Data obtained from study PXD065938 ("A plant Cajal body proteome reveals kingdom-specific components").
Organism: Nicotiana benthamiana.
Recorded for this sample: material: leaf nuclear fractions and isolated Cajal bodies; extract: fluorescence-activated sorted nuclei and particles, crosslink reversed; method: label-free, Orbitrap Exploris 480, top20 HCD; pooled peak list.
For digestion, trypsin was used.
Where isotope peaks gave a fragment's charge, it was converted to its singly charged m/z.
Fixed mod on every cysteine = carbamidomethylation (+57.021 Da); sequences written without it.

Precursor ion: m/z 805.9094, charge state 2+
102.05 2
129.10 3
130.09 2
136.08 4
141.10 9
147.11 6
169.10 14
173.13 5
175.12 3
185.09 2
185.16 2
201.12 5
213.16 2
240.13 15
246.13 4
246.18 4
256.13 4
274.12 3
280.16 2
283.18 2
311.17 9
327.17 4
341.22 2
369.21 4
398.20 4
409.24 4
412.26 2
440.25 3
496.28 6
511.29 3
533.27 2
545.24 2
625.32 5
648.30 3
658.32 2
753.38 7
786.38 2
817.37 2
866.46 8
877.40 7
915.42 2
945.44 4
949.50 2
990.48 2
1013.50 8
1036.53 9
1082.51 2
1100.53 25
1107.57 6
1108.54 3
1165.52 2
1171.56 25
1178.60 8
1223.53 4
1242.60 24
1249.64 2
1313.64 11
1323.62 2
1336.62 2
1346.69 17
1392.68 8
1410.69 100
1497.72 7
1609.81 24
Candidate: LSPAAASM[Oxidation]LQESYVK [very strong, 99%]
PTMs: oxidation on M8 | Calculated monoisotopic mass: 1609.8022 Da | Error: +1.3 ppm | Bonds covered: 14 of 14 | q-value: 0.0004 | Precursor neutral mass: 1609.804 Da | Residues the ladder does not order: none
Ion assignments:
- 147.11: y(1)
- 246.18: y(2)
- 409.24: y(3)
- 496.28: y(4)
- 625.32: y(5)
- 753.38: y(6)
- 866.46: y(7)
- 1013.50: y(8)
- 1100.53: y(9)
- 1171.56: y(10)
- 1242.60: y(11)
- 1313.64: y(12)
- 1410.69: y(13)
- 1497.72: y(14)
- 201.12: b(2)
- 369.21: b(4)
- 440.25: b(5)
- 511.29: b(6)
- 129.10: y(1)-18
- 130.09: y(1)-17
- 949.50: y(8)-64
- 1036.53: y(9)-64
- 1082.51: y(9)-18
- 1107.57: y(10)-64
- 1178.60: y(11)-64
- 1249.64: y(12)-64
- 1346.69: y(13)-64
- 1392.68: y(13)-18
- 280.16: b(3)-18
- 173.13: a(2)
- 341.22: a(4)
- 412.26: a(5)
- 141.10: internal PA-28
- 169.10: internal PA
- 185.09: internal SP
- 240.13: internal PAA
- 256.13: internal SPA
- 311.17: internal PAAA
- 327.17: internal SPAA
- 398.20: internal PAAAS
- 545.24: internal PAAASM[Oxidation]
- 102.05: Imm-E
- 136.08: Imm-Y